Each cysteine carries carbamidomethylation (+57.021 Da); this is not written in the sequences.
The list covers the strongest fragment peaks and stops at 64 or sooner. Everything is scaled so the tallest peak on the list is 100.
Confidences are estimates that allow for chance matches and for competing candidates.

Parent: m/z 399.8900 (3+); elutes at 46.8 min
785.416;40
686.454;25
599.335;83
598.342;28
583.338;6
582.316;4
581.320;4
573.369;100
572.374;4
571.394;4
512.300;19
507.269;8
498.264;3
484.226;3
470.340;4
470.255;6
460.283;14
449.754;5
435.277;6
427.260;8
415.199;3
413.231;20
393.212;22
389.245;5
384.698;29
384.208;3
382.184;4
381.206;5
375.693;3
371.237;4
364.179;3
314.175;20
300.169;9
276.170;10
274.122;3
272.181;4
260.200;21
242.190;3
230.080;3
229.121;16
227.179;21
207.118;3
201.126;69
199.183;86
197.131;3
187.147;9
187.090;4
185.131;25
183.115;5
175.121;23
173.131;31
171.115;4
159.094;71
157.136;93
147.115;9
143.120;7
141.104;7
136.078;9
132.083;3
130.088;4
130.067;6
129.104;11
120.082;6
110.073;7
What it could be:
1. ALDLWSVHTR (0.99)
Calculated monoisotopic mass: 1196.6302 Da
Explained intensity: 49%
Backbone bonds with an ion: 8 of 9
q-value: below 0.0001
Source protein: ABC transporter family protein (CKN69_11985, A0A7Z8CX66)
Residues: 380-389
Species: Carnobacterium divergens
Order not shown by the fragments: A1-L2
Assignments:
a2	157.136
y5	599.335
imm(W)	159.094
int LD-CO	201.126
y6-NH3(2+)	384.698
b2	185.131
y1	175.121
y6(2+)	393.212
y3	413.231
y4	512.300
int LD	229.121
y2	276.170
y5(2+)	300.169
y8(2+)	507.269
imm(H)	110.073
y7(2+)	449.754
y5-H2O	581.320
y8-H2O(2+)	498.264
y3(2+)	207.118
y6-H2O(2+)	384.208
int WS	274.122

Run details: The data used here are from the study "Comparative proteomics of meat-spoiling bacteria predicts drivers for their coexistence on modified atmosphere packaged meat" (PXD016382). Conditions of this sample: material: bacterial cells; medium: meat simulation medium; time: exponential growth phase. The proteins had been digested by trypsin. The peptide ions were fragmented by HCD; the mass spectrometer was Q Exactive HF-X.